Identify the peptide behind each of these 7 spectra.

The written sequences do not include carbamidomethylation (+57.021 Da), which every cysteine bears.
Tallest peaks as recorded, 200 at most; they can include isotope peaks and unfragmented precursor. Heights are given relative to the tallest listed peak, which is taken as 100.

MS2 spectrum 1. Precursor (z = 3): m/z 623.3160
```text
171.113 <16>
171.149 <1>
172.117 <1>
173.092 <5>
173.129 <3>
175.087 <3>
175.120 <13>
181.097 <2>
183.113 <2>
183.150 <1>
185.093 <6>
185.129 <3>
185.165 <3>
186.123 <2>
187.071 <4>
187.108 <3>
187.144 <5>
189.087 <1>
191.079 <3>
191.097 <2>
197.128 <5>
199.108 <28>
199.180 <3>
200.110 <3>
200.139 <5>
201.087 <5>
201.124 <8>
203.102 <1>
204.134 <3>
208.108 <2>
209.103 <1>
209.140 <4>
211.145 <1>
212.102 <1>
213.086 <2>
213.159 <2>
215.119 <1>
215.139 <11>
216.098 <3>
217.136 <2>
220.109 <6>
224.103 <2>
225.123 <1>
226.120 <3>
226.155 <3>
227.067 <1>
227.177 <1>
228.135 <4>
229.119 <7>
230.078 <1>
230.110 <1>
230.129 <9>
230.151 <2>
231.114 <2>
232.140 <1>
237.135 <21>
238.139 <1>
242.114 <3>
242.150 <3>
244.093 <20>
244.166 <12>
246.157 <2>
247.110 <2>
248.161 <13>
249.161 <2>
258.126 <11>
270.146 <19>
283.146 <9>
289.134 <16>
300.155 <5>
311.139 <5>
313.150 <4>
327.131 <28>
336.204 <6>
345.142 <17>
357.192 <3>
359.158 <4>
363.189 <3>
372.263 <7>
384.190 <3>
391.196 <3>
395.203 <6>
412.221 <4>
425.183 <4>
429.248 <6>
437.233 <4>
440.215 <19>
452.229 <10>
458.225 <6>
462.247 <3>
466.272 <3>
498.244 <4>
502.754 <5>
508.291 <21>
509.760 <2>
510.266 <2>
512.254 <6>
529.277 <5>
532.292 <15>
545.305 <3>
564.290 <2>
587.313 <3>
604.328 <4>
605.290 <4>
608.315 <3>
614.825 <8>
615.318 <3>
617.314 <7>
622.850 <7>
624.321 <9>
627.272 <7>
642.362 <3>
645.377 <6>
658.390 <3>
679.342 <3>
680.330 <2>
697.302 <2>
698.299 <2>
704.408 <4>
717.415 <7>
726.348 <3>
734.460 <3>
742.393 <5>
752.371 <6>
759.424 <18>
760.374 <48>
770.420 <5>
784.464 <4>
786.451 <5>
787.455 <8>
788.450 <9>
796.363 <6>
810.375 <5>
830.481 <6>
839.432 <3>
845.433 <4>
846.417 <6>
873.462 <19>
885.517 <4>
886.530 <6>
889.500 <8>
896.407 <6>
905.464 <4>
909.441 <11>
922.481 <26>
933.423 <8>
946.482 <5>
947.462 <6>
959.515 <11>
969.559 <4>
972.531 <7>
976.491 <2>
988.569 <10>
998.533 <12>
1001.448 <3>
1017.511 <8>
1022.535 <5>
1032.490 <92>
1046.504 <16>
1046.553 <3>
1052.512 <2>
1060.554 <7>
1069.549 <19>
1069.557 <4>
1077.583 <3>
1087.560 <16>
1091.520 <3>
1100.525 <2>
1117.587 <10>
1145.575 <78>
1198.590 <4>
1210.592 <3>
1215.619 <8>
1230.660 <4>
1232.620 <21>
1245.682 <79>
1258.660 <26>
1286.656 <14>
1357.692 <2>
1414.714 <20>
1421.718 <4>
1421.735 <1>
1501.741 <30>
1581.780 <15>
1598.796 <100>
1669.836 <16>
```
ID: TPAPSGAAQDVIHDIGYR
Confidence in the match: almost certain, 99%
Alternatives: none in contention
PTMs: none | Formula: C81H126N24O27 | Mass error: +2.0 ppm | Intensity explained: 30% | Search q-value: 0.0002 | Organism: Streptomyces rimosus
Annotated peaks:
1598.796  y15
760.374  y6
1501.741  y14
199.108  b2
508.291  y4
1414.714  y13
873.462  y7
270.146  b3
1069.549  y9-H2O
171.113  a2
1669.836  y16
1087.560  y9
1581.780  y15-NH3
1286.656  y11
175.120  y1
1215.619  y10
617.314  prec-H2O+++
972.531  y8
395.203  y3
896.407  b10
313.150  int. APSG
1198.590  y10-NH3
437.233  y7++
384.190  int. PSGAA
679.342  y12++
200.110  b2 isotope
242.114  int. PSG
608.315  y10++
216.098  int. SGA
242.150  a3
224.103  int. PSG-H2O
1357.692  y12
181.097  b2-H2O
172.117  a2 isotope

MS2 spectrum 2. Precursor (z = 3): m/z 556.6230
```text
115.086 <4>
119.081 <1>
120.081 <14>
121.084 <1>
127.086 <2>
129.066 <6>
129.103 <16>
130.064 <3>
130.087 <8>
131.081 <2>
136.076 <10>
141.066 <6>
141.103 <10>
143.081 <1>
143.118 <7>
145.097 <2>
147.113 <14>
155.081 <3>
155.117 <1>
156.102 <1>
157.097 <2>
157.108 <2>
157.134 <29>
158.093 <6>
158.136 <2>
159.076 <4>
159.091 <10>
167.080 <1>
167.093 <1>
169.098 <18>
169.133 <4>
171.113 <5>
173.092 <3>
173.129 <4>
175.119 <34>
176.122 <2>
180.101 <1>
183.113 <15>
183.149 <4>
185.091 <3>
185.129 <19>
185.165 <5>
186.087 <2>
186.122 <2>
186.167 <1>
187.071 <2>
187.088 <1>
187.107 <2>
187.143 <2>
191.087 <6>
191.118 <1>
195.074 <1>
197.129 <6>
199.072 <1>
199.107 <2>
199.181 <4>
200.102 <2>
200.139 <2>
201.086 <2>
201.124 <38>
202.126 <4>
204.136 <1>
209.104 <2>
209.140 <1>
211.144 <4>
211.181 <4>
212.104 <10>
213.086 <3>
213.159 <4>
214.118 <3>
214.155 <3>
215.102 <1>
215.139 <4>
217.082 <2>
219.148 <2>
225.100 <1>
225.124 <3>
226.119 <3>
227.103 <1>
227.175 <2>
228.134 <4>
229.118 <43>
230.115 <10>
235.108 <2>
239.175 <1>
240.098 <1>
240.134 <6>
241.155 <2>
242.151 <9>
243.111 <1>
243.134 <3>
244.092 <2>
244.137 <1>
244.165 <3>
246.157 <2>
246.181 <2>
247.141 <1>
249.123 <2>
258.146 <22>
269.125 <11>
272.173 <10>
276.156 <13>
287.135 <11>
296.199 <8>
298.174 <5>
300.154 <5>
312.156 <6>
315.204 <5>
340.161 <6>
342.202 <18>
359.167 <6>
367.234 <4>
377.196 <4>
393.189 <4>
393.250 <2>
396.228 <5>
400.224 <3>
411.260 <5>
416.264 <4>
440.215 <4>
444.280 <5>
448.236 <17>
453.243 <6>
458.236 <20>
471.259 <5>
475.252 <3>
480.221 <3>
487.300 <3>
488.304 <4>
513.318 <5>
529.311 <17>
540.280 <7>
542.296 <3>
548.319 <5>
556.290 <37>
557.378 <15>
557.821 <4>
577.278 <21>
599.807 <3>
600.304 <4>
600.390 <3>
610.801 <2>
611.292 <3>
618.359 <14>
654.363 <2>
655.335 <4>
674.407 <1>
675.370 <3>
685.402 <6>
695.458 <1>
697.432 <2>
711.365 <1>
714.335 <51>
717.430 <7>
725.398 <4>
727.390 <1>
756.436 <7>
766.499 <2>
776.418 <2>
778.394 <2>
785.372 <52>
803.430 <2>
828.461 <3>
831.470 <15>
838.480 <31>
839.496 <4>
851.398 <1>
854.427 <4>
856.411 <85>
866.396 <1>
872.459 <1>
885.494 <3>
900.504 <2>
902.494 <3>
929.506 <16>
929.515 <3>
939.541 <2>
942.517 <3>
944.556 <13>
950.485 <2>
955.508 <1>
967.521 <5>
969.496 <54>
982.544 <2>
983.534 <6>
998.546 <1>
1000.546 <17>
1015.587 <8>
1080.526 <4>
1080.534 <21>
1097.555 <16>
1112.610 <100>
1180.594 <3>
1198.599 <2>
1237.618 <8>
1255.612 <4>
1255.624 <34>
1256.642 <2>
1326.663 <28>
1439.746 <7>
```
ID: LDLAGTQLAAHEAAMR
Confidence in the match: almost certain, 99%
Alternatives: none in contention
PTMs: none | Formula: C70H118N22O23S | Mass error: +0.6 ppm | Intensity explained: 44% | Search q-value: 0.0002 | Organism: Streptomyces rimosus
Annotated peaks:
856.411  y8
969.496  y9
785.372  y7
714.335  y6
229.118  b2
201.124  a2
175.119  y1
1255.624  y12
157.134  int. LA-CO
1326.663  y13
577.278  y5
185.129  int. LA
342.202  b3
448.236  y4
1097.555  y10
269.125  int. GTQ-H2O
287.135  int. GTQ
212.104  int. TQ-H2O
230.115  int. TQ
242.151  int. QL
1237.618  y12-H2O
1439.746  y14
540.280  y10-H2O++
129.066  int. AG
141.066  int. GT-H2O
158.093  y1-NH3
300.154  int. DLA
377.196  y3
393.189  y7++
1080.526  y10-NH3
115.086  int. AA-CO
159.076  int. GT
600.304  y11++ isotope
202.126  a2 isotope
1180.594  y11-H2O
214.155  int. QL-CO
599.807  y11++
173.092  int. EA-CO
131.081  int. GT-CO
158.136  int. LA-CO isotope
176.122  y1 isotope
201.086  int. EA
157.108  y1-H2O
1198.599  y11
209.104  int. AH
711.365  y14-H2O++
143.081  int. AA

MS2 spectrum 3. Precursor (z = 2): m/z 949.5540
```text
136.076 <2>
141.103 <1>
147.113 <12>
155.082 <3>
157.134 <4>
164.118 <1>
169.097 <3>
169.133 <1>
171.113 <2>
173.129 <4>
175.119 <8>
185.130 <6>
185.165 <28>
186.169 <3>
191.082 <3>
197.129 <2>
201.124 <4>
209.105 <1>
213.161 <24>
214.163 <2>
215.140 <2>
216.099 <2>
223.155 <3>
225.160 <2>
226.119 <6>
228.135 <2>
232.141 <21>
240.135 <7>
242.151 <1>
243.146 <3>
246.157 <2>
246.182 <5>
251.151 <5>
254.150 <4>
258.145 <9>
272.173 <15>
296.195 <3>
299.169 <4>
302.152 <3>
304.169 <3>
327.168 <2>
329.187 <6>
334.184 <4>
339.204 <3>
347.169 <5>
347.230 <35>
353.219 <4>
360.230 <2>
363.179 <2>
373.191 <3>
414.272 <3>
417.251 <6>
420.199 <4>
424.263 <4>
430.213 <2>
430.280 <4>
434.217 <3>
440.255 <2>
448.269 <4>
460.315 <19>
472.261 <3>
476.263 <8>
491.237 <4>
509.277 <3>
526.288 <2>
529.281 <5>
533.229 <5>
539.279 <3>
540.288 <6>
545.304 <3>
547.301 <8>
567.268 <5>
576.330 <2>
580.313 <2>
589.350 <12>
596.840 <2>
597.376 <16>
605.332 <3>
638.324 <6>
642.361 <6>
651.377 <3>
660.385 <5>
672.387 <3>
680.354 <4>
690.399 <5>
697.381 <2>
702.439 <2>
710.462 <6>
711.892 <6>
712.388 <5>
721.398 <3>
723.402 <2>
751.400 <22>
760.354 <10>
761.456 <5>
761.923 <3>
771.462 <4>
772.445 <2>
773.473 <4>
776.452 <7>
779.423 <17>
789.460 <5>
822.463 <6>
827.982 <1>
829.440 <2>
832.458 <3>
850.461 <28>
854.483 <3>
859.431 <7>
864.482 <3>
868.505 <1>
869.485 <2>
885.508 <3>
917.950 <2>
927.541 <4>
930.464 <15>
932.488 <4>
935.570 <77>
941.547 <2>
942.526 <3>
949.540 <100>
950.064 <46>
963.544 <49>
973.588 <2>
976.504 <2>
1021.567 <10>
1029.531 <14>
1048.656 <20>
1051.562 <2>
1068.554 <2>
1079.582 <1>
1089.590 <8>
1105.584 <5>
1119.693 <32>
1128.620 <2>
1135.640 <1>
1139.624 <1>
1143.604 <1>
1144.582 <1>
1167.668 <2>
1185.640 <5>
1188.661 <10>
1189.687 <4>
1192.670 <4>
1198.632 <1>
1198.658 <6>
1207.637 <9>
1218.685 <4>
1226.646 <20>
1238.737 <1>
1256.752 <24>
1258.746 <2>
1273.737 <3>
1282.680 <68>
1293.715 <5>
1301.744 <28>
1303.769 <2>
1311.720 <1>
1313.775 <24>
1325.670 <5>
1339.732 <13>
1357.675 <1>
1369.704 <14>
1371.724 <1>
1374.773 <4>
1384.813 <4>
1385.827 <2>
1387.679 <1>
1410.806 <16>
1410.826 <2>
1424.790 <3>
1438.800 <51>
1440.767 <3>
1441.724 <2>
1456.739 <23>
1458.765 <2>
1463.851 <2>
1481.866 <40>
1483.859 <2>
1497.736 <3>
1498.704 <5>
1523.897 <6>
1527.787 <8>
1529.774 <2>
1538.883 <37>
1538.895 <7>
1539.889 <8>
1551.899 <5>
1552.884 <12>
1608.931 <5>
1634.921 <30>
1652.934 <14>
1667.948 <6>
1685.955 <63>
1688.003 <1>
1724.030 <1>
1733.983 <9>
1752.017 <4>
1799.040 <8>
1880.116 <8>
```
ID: VIFGPAGHALPQLHITVK
Confidence in the match: almost certain, 99%
Alternatives: none in contention
PTMs: none | Formula: C90H144N24O21 | Mass error: -0.2 ppm | Intensity explained: 53% | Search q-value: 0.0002 | Organism: Streptomyces rimosus
Annotated peaks:
935.570  y8
1685.955  y16
1438.800  b14
963.544  b10
1481.866  y14
1538.883  y15
347.230  y3
1119.693  y10
1634.921  b16-H2O
185.165  a2
1301.744  b13
850.461  b9
213.161  b2
1256.752  y11
1313.775  y12
1048.656  y9
460.315  y4
779.423  b8
597.376  y5
1410.806  a14
1652.934  b16
147.113  y1
589.350  int. PQLHI
1188.661  b12
1733.983  b17-H2O
1799.040  y17
1539.889  y15 isotope
476.263  int. PQLH
547.301  int. PAGHAL
776.452  b15++
642.361  b7
226.119  int. PQ
1523.897  a15
822.463  a9
1667.948  y16-H2O
417.251  b4
710.462  y6
185.130  int. AL
246.182  y2
251.151  int. LH
1551.899  b15
690.399  int. PQLHIT
173.129  int. TV-CO
201.124  int. TV
157.134  int. AL-CO
1752.017  b17
1384.813  y13
434.217  int. PAGHA
223.155  int. LH-CO
169.097  int. PA
155.082  int. GP
651.377  b13++
302.152  int. FGP
186.169  a2 isotope
339.204  int. LPQ
373.191  int. FGPA
197.129  int. IT-H2O
214.163  b2 isotope
1463.851  y14-H2O
360.230  b3
363.179  int. PAGH
1385.827  y13 isotope
215.140  int. IT
242.151  int. QL
141.103  int. PA-CO
209.105  int. HA
1238.737  y11-H2O

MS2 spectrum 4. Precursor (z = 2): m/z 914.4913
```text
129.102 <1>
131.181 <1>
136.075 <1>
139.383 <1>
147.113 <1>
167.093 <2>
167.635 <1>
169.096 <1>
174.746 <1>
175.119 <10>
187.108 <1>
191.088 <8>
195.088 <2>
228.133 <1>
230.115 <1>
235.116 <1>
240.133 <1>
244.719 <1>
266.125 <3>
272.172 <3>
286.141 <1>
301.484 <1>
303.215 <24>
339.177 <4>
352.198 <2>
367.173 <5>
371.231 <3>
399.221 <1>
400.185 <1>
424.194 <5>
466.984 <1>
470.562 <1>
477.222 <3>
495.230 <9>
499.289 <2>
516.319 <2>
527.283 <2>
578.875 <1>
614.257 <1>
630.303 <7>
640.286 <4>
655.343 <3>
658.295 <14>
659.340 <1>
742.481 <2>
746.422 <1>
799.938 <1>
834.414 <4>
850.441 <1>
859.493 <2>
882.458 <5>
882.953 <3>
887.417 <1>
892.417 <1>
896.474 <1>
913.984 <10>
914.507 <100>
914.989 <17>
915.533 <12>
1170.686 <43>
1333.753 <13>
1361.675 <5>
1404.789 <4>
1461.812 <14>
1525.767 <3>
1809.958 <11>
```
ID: TAGHGAYPLTLSGLADKR
Confidence in the match: almost certain, 99%
Alternatives: none in contention
PTMs: none | Formula: C80H130N24O25 | Mass error: +2.3 ppm | Intensity explained: 44% | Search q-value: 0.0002 | Organism: Streptomyces rimosus
Annotated peaks:
1170.686  y11
303.215  y2
1461.812  y14
658.295  b7
1333.753  y12
175.119  y1
495.230  b6
630.303  a7
367.173  b4
424.194  b5
640.286  b7-H2O
1404.789  y13
339.177  a4
266.125  int. AGH
477.222  b6-H2O
1525.767  b16
371.231  int. LSGL
195.088  int. GH
167.093  int. GH-CO
799.938  y15++
746.422  y7
230.115  b3
136.075  Y immonium

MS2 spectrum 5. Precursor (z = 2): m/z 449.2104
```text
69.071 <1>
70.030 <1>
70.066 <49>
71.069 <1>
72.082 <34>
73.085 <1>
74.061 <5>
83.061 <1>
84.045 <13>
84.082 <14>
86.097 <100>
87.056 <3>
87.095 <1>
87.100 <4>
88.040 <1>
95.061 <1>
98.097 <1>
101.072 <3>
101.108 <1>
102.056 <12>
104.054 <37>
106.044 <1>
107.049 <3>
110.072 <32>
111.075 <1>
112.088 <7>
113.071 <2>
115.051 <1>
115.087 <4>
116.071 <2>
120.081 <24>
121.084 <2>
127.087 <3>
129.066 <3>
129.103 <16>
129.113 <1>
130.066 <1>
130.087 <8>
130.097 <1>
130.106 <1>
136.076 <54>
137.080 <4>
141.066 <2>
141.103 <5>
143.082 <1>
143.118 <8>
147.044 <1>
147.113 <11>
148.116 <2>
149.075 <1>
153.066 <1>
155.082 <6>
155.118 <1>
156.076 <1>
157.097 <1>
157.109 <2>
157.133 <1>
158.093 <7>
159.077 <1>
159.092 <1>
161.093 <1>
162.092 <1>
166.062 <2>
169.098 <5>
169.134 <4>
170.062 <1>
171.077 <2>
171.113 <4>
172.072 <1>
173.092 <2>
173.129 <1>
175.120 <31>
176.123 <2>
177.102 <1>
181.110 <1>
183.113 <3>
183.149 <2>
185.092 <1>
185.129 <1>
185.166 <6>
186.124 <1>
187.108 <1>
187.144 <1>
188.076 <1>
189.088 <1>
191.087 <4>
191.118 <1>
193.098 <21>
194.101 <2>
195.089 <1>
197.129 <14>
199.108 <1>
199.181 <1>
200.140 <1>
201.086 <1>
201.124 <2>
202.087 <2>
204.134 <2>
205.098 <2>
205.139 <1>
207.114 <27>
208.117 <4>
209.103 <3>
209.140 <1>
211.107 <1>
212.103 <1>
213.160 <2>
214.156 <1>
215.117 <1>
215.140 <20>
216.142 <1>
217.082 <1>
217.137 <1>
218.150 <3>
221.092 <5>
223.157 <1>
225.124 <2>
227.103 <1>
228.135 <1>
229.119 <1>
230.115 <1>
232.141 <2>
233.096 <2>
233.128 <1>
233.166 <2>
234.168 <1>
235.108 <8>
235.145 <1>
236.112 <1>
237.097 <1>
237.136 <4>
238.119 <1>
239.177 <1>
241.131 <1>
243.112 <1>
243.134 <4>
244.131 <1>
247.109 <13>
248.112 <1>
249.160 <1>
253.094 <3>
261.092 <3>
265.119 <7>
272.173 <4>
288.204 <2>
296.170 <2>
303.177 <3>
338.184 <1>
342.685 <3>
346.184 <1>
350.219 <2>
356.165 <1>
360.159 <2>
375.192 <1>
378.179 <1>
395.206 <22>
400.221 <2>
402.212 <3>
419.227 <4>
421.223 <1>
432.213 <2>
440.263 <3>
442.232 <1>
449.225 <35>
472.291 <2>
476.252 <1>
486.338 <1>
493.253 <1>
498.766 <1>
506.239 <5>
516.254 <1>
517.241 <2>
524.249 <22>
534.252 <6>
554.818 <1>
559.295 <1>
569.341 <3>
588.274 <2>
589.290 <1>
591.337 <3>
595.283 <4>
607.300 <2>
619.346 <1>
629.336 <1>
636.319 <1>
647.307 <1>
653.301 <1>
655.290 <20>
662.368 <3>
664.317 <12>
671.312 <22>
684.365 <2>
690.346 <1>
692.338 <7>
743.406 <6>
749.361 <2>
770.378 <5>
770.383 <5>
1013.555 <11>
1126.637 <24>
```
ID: ELMEGYR
Confidence in the match: highly likely, 90%
Alternatives: none in contention
PTMs: none | Formula: C38H60N10O13S | Mass error: +0.0 ppm | Intensity explained: 36% | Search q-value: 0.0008 | Organism: Streptomyces rimosus
Annotated peaks:
86.097  L/I immonium
136.076  Y immonium
104.054  M immonium
175.120  y1
524.249  y4
395.206  y3
215.140  a2
655.290  y5
84.045  E-H2O immonium
102.056  a1
112.088  R-NH3 immonium
158.093  y1-NH3
506.239  y4-H2O
87.100  L/I immonium isotope
243.134  b2
137.080  Y immonium isotope
225.124  b2-H2O
176.123  y1 isotope
157.109  y1-H2O
338.184  y2
346.184  a3
378.179  y3-NH3
356.165  b3-H2O
216.142  a2 isotope
129.113  R immonium

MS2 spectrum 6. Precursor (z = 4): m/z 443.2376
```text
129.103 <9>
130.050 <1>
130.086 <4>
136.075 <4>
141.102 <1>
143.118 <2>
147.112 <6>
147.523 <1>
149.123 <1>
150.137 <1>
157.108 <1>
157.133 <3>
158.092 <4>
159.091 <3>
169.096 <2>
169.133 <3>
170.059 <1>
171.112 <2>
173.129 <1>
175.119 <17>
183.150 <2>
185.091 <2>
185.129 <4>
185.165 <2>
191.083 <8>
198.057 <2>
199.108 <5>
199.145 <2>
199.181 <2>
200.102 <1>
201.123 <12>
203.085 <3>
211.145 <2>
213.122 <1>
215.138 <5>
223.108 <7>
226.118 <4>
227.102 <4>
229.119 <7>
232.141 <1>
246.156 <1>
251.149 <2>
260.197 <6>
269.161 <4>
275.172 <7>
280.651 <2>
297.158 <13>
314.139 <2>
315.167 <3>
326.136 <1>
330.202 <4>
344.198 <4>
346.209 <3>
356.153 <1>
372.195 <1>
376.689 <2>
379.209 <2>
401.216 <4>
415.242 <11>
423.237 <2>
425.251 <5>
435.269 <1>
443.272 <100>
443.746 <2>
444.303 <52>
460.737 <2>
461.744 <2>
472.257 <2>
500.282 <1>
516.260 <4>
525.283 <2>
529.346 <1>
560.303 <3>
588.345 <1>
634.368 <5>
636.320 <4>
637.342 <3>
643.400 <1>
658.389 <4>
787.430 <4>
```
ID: HLGAEQVIGIDHVPER
Confidence in the match: almost certain, 99%
Alternatives: none in contention
PTMs: none | Formula: C77H124N24O24 | Mass error: -0.4 ppm | Intensity explained: 10% | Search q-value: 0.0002 | Organism: Streptomyces rimosus
Annotated peaks:
175.119  y1
401.216  y3
158.092  y1-NH3
636.320  b6
637.342  y5
461.744  y8++
251.149  b2
379.209  b4
376.689  y6++
500.282  y4
157.108  y1-H2O
213.122  y5+++

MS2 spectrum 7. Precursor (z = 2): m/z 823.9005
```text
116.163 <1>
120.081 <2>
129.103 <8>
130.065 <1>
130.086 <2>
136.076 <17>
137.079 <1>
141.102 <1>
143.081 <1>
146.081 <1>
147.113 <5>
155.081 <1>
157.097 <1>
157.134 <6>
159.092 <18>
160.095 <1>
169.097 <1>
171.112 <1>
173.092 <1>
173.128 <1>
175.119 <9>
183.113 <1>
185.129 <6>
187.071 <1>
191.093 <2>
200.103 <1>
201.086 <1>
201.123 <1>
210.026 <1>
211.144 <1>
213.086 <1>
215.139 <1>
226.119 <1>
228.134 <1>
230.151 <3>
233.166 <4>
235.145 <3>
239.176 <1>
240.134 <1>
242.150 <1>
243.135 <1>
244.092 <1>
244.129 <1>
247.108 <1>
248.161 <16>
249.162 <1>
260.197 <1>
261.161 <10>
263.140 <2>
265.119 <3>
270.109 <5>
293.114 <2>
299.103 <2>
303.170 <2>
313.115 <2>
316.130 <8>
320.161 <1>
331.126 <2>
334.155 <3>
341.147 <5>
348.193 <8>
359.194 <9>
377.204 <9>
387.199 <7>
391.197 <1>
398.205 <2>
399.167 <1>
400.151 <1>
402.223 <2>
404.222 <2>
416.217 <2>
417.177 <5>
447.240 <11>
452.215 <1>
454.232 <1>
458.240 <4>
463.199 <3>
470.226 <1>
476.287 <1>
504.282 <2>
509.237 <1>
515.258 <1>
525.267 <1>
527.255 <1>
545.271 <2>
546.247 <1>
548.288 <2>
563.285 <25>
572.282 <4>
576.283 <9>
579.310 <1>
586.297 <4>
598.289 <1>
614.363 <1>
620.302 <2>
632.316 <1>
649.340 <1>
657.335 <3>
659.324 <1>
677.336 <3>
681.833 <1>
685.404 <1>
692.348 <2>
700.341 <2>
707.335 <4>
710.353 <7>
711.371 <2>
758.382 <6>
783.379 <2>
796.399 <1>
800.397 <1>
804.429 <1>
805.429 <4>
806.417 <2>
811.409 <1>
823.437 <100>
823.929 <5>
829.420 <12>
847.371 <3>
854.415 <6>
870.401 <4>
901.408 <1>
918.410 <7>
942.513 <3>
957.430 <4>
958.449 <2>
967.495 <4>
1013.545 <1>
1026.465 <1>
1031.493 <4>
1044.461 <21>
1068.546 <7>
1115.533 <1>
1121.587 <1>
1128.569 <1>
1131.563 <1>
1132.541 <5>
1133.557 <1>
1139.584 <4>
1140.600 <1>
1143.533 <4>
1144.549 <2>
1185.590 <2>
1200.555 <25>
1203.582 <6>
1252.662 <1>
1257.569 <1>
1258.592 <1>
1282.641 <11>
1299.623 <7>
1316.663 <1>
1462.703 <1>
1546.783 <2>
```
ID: ALYVGVSSYSSEQTR
Confidence in the match: almost certain, 99%
Alternatives: none in contention
PTMs: none | Formula: C71H111N19O26 | Mass error: -5.0 ppm | Intensity explained: 22% | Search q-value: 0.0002 | Organism: Streptomyces rimosus
Annotated peaks:
1200.555  y11
1044.461  y9
136.076  Y immonium
175.119  y1
348.193  b3
1299.623  y12
387.199  y3-NH3
185.129  b2
157.134  a2
1143.533  y10
870.401  y7
957.430  y8
707.335  y6
404.222  y3
620.302  y5
504.282  b5
320.161  int. YVG
476.287  a5
515.258  y4-H2O
244.129  int. GVS
226.119  int. GVS-H2O
137.079  Y immonium isotope

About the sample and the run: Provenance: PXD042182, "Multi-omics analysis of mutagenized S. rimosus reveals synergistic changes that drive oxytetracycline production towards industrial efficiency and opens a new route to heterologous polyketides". Sample species: Streptomyces rimosus subsp. rimosus. Enzyme: trypsin. Tandem mass spectra were obtained on Q Exactive HF. These are deconvoluted peaks, so an ion of higher charge, the precursor included, can appear at its 1+ m/z.